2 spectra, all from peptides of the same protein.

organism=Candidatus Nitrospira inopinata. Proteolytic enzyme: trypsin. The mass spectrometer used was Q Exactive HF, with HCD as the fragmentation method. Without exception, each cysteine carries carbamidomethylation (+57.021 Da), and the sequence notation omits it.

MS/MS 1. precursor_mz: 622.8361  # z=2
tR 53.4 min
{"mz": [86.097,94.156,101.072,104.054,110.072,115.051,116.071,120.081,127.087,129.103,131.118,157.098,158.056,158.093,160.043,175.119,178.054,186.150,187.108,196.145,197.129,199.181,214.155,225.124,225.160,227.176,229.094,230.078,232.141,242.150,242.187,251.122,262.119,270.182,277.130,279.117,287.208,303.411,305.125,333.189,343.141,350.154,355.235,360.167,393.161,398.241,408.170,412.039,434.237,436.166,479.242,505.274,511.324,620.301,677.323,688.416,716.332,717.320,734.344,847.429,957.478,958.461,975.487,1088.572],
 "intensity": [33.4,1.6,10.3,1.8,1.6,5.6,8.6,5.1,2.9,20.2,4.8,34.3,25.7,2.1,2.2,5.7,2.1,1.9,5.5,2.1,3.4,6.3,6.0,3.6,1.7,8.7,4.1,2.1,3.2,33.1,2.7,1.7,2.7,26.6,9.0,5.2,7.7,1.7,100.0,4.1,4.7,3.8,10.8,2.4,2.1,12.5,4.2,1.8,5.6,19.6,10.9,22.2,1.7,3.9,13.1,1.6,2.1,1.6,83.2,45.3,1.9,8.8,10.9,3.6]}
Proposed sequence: (+43.01)-LLQIGGDATTGR
How sure: highly likely
Also possible: none
Explained peaks: y8 at 734.34, y9 at 847.43, b1 at 157.10, imm(L/I) at 86.10, int(LQ) at 242.15, b2 at 270.18, y5 at 505.27, a1 at 129.10, y7 at 677.32, b3 at 398.24, y10 at 975.49, y10-18^2 at 479.24, int(LQI) at 355.24, imm(Q) at 101.07, y10-17 at 958.46, int(LQ-28) at 214.16, y1 at 175.12, int(GG) at 115.05, y4 at 434.24, y3 at 333.19, y6 at 620.30, y11 at 1088.57, y2 at 232.14, a2 at 242.19, y1-17 at 158.09, y8-18 at 716.33, int(GGD) at 230.08, y10-18 at 957.48, b4 at 511.32, y8-17 at 717.32

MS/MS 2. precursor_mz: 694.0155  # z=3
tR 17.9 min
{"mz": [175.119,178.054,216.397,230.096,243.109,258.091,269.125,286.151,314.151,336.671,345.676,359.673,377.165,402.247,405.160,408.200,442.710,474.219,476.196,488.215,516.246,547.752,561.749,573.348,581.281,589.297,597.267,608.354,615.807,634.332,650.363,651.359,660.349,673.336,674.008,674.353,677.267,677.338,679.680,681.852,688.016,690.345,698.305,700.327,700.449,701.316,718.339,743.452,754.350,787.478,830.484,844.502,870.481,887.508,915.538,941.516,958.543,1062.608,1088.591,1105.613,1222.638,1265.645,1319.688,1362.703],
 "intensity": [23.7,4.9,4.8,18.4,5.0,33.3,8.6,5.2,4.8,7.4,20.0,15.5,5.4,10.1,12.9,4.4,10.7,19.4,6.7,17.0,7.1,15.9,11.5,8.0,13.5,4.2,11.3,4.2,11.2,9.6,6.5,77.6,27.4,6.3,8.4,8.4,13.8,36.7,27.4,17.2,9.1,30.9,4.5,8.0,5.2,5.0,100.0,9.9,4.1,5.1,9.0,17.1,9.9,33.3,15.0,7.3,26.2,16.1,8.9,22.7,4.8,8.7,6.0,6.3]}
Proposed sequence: ERHTGHPCFAGSGIK(+43.01)GAVR
How sure: highly likely
Also possible: none
Explained peaks: b6 at 718.34, int(PC) at 258.09, y9 at 887.51, a6 at 690.35, y10 at 958.54, y1 at 175.12, y11 at 1105.61, int(PC-28) at 230.10, y13^2 at 681.85, b8^2 at 488.22, b6^2 at 359.67, b5 at 581.28, int(PCF) at 405.16, b9^2 at 561.75, b10^2 at 597.27, y4 at 402.25, y7 at 743.45, y9-17 at 870.48, parent-18^3 at 688.02, y8 at 830.48, y11-17 at 1088.59, y12 at 1265.65, b2-17 at 269.13, b6-18 at 700.33, y5 at 573.35, y10-17 at 941.52, int(PCFA) at 476.20, y13-17^2 at 673.34, y13 at 1362.70, b2 at 286.15, b6-17 at 701.32, b7^2 at 408.20, b14^2 at 754.35

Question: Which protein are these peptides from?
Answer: CRISPR type III-B/RAMP module RAMP protein Cmr4 (NITINOP_1041, A0A0S4KRR3).

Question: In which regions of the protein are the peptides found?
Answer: ERHTGHPCFAGSGIKGAVR (34-52), LLQIGGDATTGR (291-302).

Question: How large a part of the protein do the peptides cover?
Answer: Sequence coverage: 31/322 residues, 10%.